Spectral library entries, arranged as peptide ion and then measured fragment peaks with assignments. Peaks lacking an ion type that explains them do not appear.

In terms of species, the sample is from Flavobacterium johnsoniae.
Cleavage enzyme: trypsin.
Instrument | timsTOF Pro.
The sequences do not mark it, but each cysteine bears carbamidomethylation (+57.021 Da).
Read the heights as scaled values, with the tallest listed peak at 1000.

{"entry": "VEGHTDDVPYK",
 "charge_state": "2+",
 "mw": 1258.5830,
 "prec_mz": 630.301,
 "masses": [407.230,506.297,507.242,516.245,571.759,580.771,736.361,754.297,853.368],
 "heights": [320,362,210,300,183,228,1000,744,777],
 "ann": ["y3","y4","y9-H2O(2+)","y9(2+)","y10-H2O(2+)","y10(2+)","y6","b7","b8"]}
Probability: 99%